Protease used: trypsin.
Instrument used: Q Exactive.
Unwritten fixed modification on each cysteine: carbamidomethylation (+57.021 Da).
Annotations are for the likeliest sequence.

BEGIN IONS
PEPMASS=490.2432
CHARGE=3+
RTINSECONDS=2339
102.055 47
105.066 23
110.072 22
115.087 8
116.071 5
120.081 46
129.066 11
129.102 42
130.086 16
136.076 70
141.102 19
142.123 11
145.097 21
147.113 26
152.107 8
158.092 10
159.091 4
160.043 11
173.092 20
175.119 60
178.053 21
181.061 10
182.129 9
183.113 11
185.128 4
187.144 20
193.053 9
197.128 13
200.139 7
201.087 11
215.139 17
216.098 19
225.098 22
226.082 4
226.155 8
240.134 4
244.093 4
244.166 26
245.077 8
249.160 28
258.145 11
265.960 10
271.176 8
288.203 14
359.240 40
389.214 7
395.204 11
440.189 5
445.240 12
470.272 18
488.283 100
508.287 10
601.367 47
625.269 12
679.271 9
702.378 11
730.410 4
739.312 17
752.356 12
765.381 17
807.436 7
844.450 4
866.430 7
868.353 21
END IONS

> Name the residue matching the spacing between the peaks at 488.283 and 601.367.
A gap of 113.084 fits leucine or isoleucine (L/I), residue mass 113.084.

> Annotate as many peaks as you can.
y(1) = 175.119 | y(2) = 288.203 | y(3) = 359.240 | y(4) = 488.283 | y(5) = 601.367 | y(6) = 730.410 | y(7) = 844.450 | b(2) = 216.098 | b(4) = 440.189 | b(6) = 625.269 | b(7) = 739.312 | b(8) = 868.353 | y(1)-NH3 = 158.092 | y(2)-NH3 = 271.176 | y(4)-H2O = 470.272 | imm(E) = 102.055 | imm(H) = 110.072

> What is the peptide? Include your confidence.
1. SQSHGQNEIEALR, 0.99

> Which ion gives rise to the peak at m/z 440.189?
At m/z 440.189: b(4), corresponding to the first 4 residues (SQSH), charge 1+.

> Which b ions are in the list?
b2, b4, b6, b7 and b8.